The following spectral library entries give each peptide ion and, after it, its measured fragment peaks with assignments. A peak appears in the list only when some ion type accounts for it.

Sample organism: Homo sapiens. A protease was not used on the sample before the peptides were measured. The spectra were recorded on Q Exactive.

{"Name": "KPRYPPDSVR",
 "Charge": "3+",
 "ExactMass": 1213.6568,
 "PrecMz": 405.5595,
 "data": [[175.119, 2, "y1"], [254.161, 4, "int. PR"], [313.178, 2, "b5-NH3^2"], [321.690, 1, "b5^2"], [361.220, 6, "y3"], [417.222, 2, "int. PRY"], [476.246, 4, "y4"], [495.264, 2, "y8^2"], [535.282, 2, "y9-NH3^2"], [573.296, 12, "y5"], [670.349, 2, "y6"], [726.357, 4, "int. PRYPPD"], [833.407, 3, "y7"], [1086.567, 100, "y9"]]}
Match confidence: 99%

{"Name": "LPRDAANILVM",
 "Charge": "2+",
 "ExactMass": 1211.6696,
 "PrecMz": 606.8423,
 "data": [[150.058, 5, "y1"], [185.164, 3, "int. LV-CO"], [213.159, 2, "int. LV"], [227.176, 1, "int. IL"], [228.135, 1, "int. NI"], [249.127, 12, "y2"], [361.185, 3, "b7-NH3^2"], [417.725, 4, "b8-NH3^2"], [474.271, 1, "b9-NH3^2"], [482.783, 2, "b9^2"], [624.346, 2, "b6"], [625.305, 7, "int. PRDAAN"], [738.389, 77, "b7"], [823.480, 34, "a8"], [834.443, 2, "b8-NH3"], [851.472, 100, "b8"], [936.560, 22, "a9"], [964.556, 58, "b9"], [1035.630, 2, "a10"], [1063.628, 7, "b10"], [1212.677, 5, "p"]]}
Match confidence: 99%

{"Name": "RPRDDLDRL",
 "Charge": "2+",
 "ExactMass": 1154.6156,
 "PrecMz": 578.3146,
 "data": [[254.161, 10, "b2"], [288.203, 30, "y2"], [516.316, 22, "y4"], [525.288, 18, "b4"], [631.342, 41, "y5"], [640.317, 13, "b5"], [746.368, 11, "y6"], [851.403, 11, "b7-NH3"], [868.426, 36, "b7"], [999.519, 35, "y8"], [1024.527, 100, "b8"]]}
Match confidence: 99%

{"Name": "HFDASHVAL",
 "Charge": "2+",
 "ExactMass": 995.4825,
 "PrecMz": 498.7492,
 "data": [[132.102, 12, "y1"], [203.139, 5, "y2"], [257.139, 5, "a2"], [285.134, 6, "b2"], [411.160, 2, "int. DASH"], [489.748, 3, "p-H2O^2"], [530.234, 1, "a5"], [540.218, 9, "b5-H2O"], [558.230, 18, "b5"], [667.290, 44, "a6"], [677.281, 20, "b6-H2O"], [695.290, 100, "b6"], [712.362, 1, "y7"], [794.364, 28, "b7"], [865.394, 16, "b8"]]}
Match confidence: 99%